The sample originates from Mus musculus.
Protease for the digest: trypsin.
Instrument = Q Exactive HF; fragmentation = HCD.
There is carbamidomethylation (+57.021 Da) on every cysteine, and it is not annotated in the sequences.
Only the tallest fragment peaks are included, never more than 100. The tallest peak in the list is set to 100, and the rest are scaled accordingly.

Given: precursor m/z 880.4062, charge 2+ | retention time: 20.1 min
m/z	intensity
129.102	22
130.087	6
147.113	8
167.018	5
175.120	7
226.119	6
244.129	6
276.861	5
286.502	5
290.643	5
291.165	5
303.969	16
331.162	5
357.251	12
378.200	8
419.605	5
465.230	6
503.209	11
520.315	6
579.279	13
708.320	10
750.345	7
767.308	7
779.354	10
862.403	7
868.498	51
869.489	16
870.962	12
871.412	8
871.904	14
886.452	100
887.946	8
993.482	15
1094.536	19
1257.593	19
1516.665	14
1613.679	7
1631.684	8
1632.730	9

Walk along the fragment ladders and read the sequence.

In neutral form, the 2+ precursor at m/z 880.4062 has a mass of 1758.798 Da.

y-ion ladder, read starting at the C-terminus, from H2O plus a proton (19.018):
y1 147.113: +128.095 = K
y3 291.165: +144.052 = a gap that fits G + S (order open)
y4 378.200: +87.035 = S
y5 465.230: +87.030 = S
y6 579.279: +114.049 = N
y7 708.320: +129.041 = E
y8 779.354: +71.034 = A
y10 993.482: +214.128 = a gap that fits L/I + T (order open)
y11 1094.536: +101.054 = T
y12 1257.593: +163.057 = Y
y ion 1516.665: +259.072 = an unread stretch
y ion 1631.684: +115.019 = D
Remaining mass between the last y ion and MH+: 128.12 = K

b series | from N-terminus | start H+ (1.007):
b2 244.129: +243.122 = a gap that fits D + K, or R + S (order open)
b3 331.162: +87.033 = S
b5 503.209: +172.047 = a gap that fits D + G (order open)
b7 767.308: +264.099 = a gap that fits T + Y (order open)
b ion 1613.679: +846.371 = an unread stretch
From: last b ion; to: whole peptide (MH+ - H2O); difference: 128.12 = K

Partial sequence: KDS<172.047>YT<214.128>AENSS<144.052>K.

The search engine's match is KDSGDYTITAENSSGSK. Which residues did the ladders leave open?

The gap of 172.047 is GD, calculated 172.048.
The gap of 214.128 is IT, calculated 214.132.
The gap of 144.052 is GS, calculated 144.053.
Peptide mass: 1758.791 Da (calculated).

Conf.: very high
Peak annotations:
  129.102 y1-H2O
  130.087 y1-NH3
  147.113 y1
  226.119 b2-H2O
  244.129 b2
  291.165 y3
  331.162 b3
  378.200 y4
  465.230 y5
  503.209 b5
  579.279 y6
  708.320 y7
  767.308 b7
  779.354 y8
  862.403 b8-H2O
  871.412 parent-H2O(2+)
  871.904 parent-NH3(2+)
  993.482 y10
  1094.536 y11
  1257.593 y12
  1516.665 y15
  1613.679 b16
  1631.684 y16